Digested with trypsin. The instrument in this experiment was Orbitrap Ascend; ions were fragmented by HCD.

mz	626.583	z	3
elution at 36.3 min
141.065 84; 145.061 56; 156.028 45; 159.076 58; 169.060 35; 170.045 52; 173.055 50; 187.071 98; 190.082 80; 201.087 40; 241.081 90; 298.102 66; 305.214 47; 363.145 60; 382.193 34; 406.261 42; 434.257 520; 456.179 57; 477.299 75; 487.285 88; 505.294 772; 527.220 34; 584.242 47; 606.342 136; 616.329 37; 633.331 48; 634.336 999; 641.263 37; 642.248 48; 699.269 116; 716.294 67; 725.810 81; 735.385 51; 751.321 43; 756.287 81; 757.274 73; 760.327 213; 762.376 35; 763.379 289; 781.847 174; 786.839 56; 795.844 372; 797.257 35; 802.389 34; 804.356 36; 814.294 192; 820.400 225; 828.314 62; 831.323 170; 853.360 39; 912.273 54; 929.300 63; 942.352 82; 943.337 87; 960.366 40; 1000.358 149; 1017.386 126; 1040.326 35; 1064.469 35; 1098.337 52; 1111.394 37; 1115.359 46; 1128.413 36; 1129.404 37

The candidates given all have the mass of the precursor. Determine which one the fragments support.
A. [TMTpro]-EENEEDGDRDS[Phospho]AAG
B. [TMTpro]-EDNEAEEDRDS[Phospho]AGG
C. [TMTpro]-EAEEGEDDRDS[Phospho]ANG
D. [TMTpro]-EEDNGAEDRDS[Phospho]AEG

C: [TMTpro]-EAEEGEDDRDS[Phospho]ANG.

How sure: 99%
What each peak is: 190.08 [y2], 929.30 [y8], 1115.36 [y10], 434.26 [b1], 505.29 [b2], 634.34 [b3], 763.38 [b4], 820.40 [b5], 1064.47 [b7], 725.81 [b10^2], 173.06 [y2-NH3], 716.29 [y7-H3PO4], 831.32 [y8-H3PO4], 912.27 [y8-NH3], 960.37 [y9-H3PO4], 1040.33 [y9-H2O], 1017.39 [y10-H3PO4], 1098.34 [y10-NH3], 487.29 [b2-H2O], 616.33 [b3-H2O], 802.39 [b5-H2O], 760.33 [b11-H3PO4^2], 795.84 [b12-H3PO4^2], 406.26 [a1], 477.30 [a2], 606.34 [a3], 735.39 [a4], 159.08 [int(EG-CO)], 169.06 [int(EG-H2O)], 187.07 [int(EG)], 201.09 [int(AE)], 305.21 [whole tag]